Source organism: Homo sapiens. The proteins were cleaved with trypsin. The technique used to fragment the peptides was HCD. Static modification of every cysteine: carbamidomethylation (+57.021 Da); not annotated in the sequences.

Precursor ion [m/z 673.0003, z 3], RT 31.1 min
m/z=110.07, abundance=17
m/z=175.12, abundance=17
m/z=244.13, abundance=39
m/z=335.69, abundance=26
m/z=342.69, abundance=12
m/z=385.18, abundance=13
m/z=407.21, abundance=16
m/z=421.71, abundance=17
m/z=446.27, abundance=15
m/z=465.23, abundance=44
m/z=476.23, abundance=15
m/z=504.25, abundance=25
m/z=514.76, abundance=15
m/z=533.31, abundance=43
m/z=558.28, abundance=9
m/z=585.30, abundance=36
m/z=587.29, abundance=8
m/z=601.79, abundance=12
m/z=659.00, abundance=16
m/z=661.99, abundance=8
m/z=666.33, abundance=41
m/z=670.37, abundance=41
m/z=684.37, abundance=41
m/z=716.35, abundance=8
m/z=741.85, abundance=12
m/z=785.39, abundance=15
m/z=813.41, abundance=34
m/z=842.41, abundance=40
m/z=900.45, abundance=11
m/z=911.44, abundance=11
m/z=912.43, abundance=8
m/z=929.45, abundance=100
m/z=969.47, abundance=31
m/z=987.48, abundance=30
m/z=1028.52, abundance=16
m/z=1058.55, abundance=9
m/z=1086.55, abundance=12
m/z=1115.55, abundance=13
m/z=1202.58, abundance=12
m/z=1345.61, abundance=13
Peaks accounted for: {"y_1 +R": 175.12, "y_4 +GTL": 446.27, "y_5 +S": 533.31, "y_6 +H": 670.37, "y_6^2+": 335.69, "y_7 +D": 785.39, "y_8 +G": 842.41, "y_8^2+": 421.71, "y_9 +S": 929.45, "y_9^2+": 465.23, "y_10 +V": 1028.52, "y_10^2+": 514.76, "y_11 +S": 1115.55, "y_11^2+": 558.28, "y_12 +S": 1202.58, "y_12^2+": 601.79, "y_9-H2O": 911.44, "y_9-NH3": 912.43, "int. VSG": 244.13, "Imm-H": 110.07}
Candidate sequences:
1) [Acetyl]-KTDTVVESSVSGDHSGTLR 99%
Molecular formula: C82H137N25O34
Calculated mass: 2015.9760 Da
Matched intensity: 57%
Cleavages seen: 10 of 18
Source protein: Rho guanine nucleotide exchange factor 38 (ARHGEF38, Q9NXL2)
Protein positions: 33-51
Species: Homo sapiens